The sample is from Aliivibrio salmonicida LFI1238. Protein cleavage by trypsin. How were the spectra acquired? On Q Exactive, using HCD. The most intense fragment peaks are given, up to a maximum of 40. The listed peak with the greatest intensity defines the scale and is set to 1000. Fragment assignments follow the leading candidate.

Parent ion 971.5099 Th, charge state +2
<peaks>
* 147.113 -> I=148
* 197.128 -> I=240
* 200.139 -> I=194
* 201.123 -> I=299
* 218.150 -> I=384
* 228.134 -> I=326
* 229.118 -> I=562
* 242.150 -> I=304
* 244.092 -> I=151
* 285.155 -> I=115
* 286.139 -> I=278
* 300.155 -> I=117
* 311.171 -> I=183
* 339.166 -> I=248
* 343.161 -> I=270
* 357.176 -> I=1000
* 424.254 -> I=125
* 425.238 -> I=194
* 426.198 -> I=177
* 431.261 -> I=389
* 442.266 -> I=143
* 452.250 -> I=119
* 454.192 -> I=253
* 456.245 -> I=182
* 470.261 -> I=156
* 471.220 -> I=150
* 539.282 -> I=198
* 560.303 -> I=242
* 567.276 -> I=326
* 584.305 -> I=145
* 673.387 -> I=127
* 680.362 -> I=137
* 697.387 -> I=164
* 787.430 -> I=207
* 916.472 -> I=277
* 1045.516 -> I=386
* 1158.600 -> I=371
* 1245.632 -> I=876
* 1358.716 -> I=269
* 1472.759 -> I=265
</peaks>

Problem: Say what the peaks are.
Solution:
147.113	y1+
218.150	y2+
431.261	y4+
560.303	y5+
673.387	y6+
787.430	y7+
916.472	y8+
1045.516	y9+
1158.600	y10+
1245.632	y11+
1358.716	y12+
1472.759	y13+
242.150	b3+
357.176	b4+
470.261	b5+
584.305	b6+
697.387	b7+
200.139	y2-H2O+
201.123	y2-NH3+
339.166	b4-H2O+
452.250	b5-H2O+
567.276	b6-NH3+
680.362	b7-NH3+
442.266	a5+
228.134	int(LN)
229.118	int(ID)
244.092	int(EN)
285.155	int(NVA)
300.155	int(AID)
343.161	int(DLN)
456.245	int(IDLN)
471.220	int(NLEN)

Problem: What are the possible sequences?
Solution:
* GAIDLNLSLEENLENVAK: 0.99

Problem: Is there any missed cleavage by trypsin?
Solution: It has none.

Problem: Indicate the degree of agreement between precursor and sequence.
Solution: theoretical_mz=971.5100; error=-0.1 ppm.

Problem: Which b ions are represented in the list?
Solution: b3, b4, b5, b6 and b7.

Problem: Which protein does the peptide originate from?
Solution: Fructose-1,6-bisphosphatase (glpX, B6EPL8), residues 130 to 147.